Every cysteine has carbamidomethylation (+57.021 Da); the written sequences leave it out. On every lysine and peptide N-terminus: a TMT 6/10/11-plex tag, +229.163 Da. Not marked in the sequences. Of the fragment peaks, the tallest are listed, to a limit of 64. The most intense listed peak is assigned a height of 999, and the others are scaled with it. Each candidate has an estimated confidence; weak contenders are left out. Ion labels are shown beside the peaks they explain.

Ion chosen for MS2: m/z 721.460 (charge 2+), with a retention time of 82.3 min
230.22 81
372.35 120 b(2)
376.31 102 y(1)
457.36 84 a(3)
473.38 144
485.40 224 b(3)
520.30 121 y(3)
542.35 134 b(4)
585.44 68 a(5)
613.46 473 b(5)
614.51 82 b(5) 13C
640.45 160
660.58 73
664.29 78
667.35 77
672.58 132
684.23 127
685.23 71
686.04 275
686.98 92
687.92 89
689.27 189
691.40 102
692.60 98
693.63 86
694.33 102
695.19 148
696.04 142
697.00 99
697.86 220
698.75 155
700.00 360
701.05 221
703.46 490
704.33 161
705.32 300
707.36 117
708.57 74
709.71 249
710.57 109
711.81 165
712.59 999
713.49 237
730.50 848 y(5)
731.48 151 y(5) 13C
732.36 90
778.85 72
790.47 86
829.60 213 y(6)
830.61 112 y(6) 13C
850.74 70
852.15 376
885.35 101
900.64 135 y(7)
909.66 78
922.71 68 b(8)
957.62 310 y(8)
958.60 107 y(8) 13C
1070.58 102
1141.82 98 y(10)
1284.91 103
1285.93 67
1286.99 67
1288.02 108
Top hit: AALGAVPISGK
Match confidence: 0.99
Modifications: only the fixed ones
Theoretical neutral mass: 1440.9070 Da
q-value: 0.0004
Taxon: Homo sapiens
Precursor neutral mass: 1440.905 Da
Order not fixed by the main ion series: P7-I8, S9-G10

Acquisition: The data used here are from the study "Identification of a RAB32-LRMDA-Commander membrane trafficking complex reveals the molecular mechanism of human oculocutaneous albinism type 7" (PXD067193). Derived from Homo sapiens. Recorded for this sample: material: GFP-trap pulldown from cultured cells; treatment: GFP-trap pull-down; method: TMT 10plex, high-pH fractionated, SPS-MS3, Proteome Discoverer result file. Enzyme used for proteolysis: trypsin. For these spectra the fragmentation method was CID. The fragment scans are low resolution (about ±0.5 m/z).